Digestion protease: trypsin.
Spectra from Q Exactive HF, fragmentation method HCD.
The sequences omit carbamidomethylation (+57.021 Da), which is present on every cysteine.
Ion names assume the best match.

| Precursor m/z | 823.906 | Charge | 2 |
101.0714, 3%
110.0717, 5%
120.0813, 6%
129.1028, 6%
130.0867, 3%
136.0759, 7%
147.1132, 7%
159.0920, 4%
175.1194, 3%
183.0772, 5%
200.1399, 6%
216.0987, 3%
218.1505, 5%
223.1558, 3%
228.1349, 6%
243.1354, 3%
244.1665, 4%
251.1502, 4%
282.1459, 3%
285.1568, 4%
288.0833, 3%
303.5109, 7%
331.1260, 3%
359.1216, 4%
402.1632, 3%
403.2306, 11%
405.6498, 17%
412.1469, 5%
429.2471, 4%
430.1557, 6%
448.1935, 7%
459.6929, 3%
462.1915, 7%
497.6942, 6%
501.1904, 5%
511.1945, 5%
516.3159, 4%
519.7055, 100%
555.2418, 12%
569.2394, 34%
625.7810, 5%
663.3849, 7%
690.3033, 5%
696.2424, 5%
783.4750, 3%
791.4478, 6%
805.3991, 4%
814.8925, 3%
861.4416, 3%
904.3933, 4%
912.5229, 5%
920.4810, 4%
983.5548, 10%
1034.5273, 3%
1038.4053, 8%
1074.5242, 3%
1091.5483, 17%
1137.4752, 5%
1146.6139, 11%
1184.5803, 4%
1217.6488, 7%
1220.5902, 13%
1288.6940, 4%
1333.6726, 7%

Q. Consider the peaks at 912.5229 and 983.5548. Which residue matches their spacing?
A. The residue matching the gap of 71.0319 is alanine (A), residue mass 71.0371.

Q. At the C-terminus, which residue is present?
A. Residue: lysine (K).

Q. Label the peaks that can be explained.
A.
y1+	147.1132
y2+	244.1665
y4+	429.2471
y8+	783.4750
y9+	912.5229
y10+	983.5548
y11+	1146.6139
y12+	1217.6488
y13+	1288.6940
b3+	288.0833
b4+	359.1216
b5+	430.1557
b6+	501.1904
y1-H2O+	129.1028
y1-NH3+	130.0867
b5-H2O+	412.1469
a4+	331.1260
a5+	402.1632
immonium Q	101.0714
immonium Y	136.0759

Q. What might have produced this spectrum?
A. N[+0.9840]DGAAAYAEALAVGQPK - 0.98

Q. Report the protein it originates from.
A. DUF1906 domain-containing protein (KB449_26385, A0ABT6TNW7, Cohnella hashimotonis), residues 76 to 92.

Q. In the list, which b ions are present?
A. b3, b4, b5 and b6.

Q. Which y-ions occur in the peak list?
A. y1, y2, y4, y8, y9, y10, y11, y12 and y13.

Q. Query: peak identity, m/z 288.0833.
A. m/z 288.0833 is b3+: the first 3 residues (NDG), charge 1+.